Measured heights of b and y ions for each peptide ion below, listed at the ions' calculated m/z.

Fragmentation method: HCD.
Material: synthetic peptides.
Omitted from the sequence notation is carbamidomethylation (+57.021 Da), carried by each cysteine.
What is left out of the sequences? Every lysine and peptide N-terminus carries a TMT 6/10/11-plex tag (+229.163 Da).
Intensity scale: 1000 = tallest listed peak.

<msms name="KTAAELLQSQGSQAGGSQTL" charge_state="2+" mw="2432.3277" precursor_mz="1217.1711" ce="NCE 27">
<mass>936.533 1101.100 1151.624 1313.819 1185.761 901.015 965.044 1037.071 993.555 1072.677 959.593 633.320 1120.523 905.432 1528.910 836.985 562.283 587.428 761.379 1400.851 830.550 793.469 759.513 1248.582 764.959 361.208 688.476 848.411 1033.491 1672.963 1361.666 1585.931 1801.022 132.102 233.150 448.240 1872.059</mass>
<intensity>1000 620 580 550 520 450 440 400 380 320 300 290 240 210 210 170 160 160 160 150 140 110 100 100 80 70 70 70 70 70 60 60 60 30 30 30 30</intensity>
<label>"b14²⁺" "b18²⁺" "b19²⁺" "b8" "b7" "b13²⁺" "b15²⁺" "b17²⁺" "b16²⁺" "b6" "b5" "y7" "y12" "y10" "b10" "b12²⁺" "y6" "b1" "y8" "b9" "b4" "b11²⁺" "b3" "y13" "b10²⁺" "y3" "b2" "y9" "y11" "b12" "y14" "b11" "b13" "y1" "y2" "y4" "b14"</label>
</msms>

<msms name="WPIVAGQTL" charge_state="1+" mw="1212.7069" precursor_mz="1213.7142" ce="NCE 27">
<mass>416.250 798.472 725.455 796.492 626.386 981.572 1082.620 853.513 588.335 513.302 489.267 361.208</mass>
<intensity>1000 880 840 670 520 470 350 200 70 60 50 20</intensity>
<label>"b1" "y8" "b4" "b5" "b3" "b7" "b8" "b6" "y6" "b2" "y5" "y3"</label>
</msms>

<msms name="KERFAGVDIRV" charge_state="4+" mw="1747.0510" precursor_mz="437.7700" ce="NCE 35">
<mass>454.603 387.271 502.298 681.401 291.529 574.353 658.388 294.218 358.739 364.231 416.261 492.298 118.086 383.238 601.367 729.425 274.187 436.790</mass>
<intensity>1000 350 120 70 60 40 40 30 30 30 30 30 20 20 20 20 10 10</intensity>
<label>"b8³⁺" "y3" "y4" "b8²⁺" "b3³⁺" "b6²⁺" "y6" "b1²⁺" "b2²⁺" "b5³⁺" "b7³⁺" "b9³⁺" "y1" "b6³⁺" "y5" "y7" "y2" "b3²⁺"</label>
</msms>

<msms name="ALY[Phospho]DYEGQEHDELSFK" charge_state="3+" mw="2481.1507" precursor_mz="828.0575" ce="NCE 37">
<mass>610.376 772.348 376.276 967.530 723.460 852.503 523.344 552.798 815.835 301.207 1064.454 935.411 880.356 414.291 1378.577 709.859 758.321 1104.589 1249.534 1121.475 657.321 855.912 936.898 774.381 1233.631 617.319 1418.711</mass>
<intensity>1000 720 650 620 490 460 450 420 400 320 300 290 270 240 210 180 180 170 170 160 150 70 70 40 40 30 30</intensity>
<label>"y3" "b4" "y1" "y6" "y4" "y5" "y2" "y7²⁺" "b11²⁺" "b1" "b6" "b5" "b12²⁺" "b2" "b9" "y10²⁺" "b10²⁺" "y7" "b8" "b7" "b3" "y12²⁺" "b13²⁺" "y11²⁺" "y8" "y8²⁺" "y10"</label>
</msms>

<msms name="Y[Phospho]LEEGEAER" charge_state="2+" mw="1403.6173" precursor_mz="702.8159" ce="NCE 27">
<mass>175.119 561.263 375.199 844.369 1030.433 715.327 1230.513 690.305 473.200 1101.470 932.432 586.284 304.162 901.391 504.241</mass>
<intensity>1000 590 570 530 420 380 370 310 180 140 130 90 70 70 60</intensity>
<label>"y1" "y5" "y3" "b4" "b6" "b3" "b8" "y6" "b1" "b7" "y8" "b2" "y2" "b5" "y4"</label>
</msms>

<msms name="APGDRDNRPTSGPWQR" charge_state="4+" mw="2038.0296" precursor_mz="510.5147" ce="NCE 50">
<mass>301.207 175.119 570.308 489.257 928.464 303.178 421.222 455.282 643.331 730.363 586.310 478.243 831.411 599.807 363.708 400.207 485.250 293.658 398.260 727.371 841.437 955.479 371.198 698.860 517.601 542.786 580.284</mass>
<intensity>1000 750 320 290 220 190 190 180 180 180 170 150 100 80 70 60 50 40 30 30 30 30 20 20 10 10 10</intensity>
<label>"b1" "y1" "b4" "y3" "y8" "y2" "b6²⁺" "b3" "y5" "y6" "y4" "b7²⁺" "y7" "y10²⁺" "b5²⁺" "y10³⁺" "b12³⁺" "y4²⁺" "b2" "b12²⁺" "b6" "b7" "b8³⁺" "b11²⁺" "b13³⁺" "y9²⁺" "y15³⁺"</label>
</msms>

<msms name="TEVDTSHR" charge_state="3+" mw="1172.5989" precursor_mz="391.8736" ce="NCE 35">
<mass>460.260 175.119 500.258 399.210 615.284 674.356 312.178 559.329 331.218 250.632 200.109 156.593 308.146 714.353 775.404</mass>
<intensity>1000 420 370 360 280 270 210 210 170 100 90 70 40 20 20</intensity>
<label>"b2" "y1" "y4" "y3" "y5" "b4" "y2" "b3" "b1" "y4²⁺" "y3²⁺" "y2²⁺" "y5²⁺" "y6" "b5"</label>
</msms>

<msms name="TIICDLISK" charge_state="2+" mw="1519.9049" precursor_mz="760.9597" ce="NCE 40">
<mass>331.218 444.302 463.308 832.444 376.276 557.386 689.476 576.392 945.528 964.534 1077.618 804.503 1058.612 717.417 1190.702 1145.644</mass>
<intensity>1000 720 670 480 410 300 290 220 200 180 120 100 100 70 50 30</intensity>
<label>"b1" "b2" "y2" "b5" "y1" "b3" "y4" "y3" "b6" "y6" "y7" "y5" "b7" "b4" "y8" "b8"</label>
</msms>

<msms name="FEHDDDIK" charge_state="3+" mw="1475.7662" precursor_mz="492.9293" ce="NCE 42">
<mass>506.281 376.276 489.360 322.174 379.687 437.201 377.239 494.714 719.414 834.441 643.340 988.421 873.394 758.367</mass>
<intensity>1000 720 340 280 260 260 240 180 80 60 50 40 30 10</intensity>
<label>"b2" "y1" "y2" "b3²⁺" "b4²⁺" "b5²⁺" "b1" "b6²⁺" "y4" "y5" "b3" "b6" "b5" "b4"</label>
</msms>

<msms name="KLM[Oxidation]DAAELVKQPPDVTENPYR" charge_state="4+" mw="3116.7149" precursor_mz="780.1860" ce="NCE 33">
<mass>644.392 1187.569 594.288 175.119 481.791 549.278 601.705 878.437 617.349 673.891 747.436 1078.581 1090.516 294.218 435.235 723.426 836.946</mass>
<intensity>1000 556 444 333 333 333 333 333 222 222 222 222 222 111 111 111 111</intensity>
<label>"b11³⁺" "y10" "y10²⁺" "y1" "b4²⁺" "y4" "b10³⁺" "y7" "b7²⁺" "b8²⁺" "b14³⁺" "y17²⁺" "y9" "b1²⁺" "y3" "b9²⁺" "y12²⁺"</label>
</msms>

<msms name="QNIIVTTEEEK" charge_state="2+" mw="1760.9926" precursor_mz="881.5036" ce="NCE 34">
<mass>585.356 698.440 472.272 797.508 358.229 376.276 965.499 1064.567 505.318 634.361 1177.651 864.451 763.404 898.556 1404.778 1290.735 1386.731 1128.646 1257.689</mass>
<intensity>1000 920 820 640 620 580 530 440 390 300 290 280 190 150 80 60 60 50 40</intensity>
<label>"b3" "b4" "b2" "b5" "b1" "y1" "y6" "y7" "y2" "y3" "y8" "y5" "y4" "b6" "y10" "y9" "b10" "b8" "b9"</label>
</msms>

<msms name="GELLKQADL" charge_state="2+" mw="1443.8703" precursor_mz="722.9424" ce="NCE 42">
<mass>416.234 529.318 642.402 657.395 500.334 564.363 287.192 803.482 599.882 916.567 1158.693 1029.651 247.129 132.102 446.225</mass>
<intensity>1000 810 510 370 340 310 240 190 100 90 90 40 20 10 10</intensity>
<label>"b2" "b3" "b4" "b8²⁺" "b5²⁺" "b6²⁺" "b1" "y5" "b7²⁺" "y6" "y8" "y7" "y2" "y1" "y4"</label>
</msms>

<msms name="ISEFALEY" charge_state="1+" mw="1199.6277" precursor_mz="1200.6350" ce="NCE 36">
<mass>559.329 706.397 777.434 343.254 430.286 890.518 1019.561 182.081</mass>
<intensity>1000 810 770 400 320 180 120 20</intensity>
<label>"b3" "b4" "b5" "b1" "b2" "b6" "b7" "y1"</label>
</msms>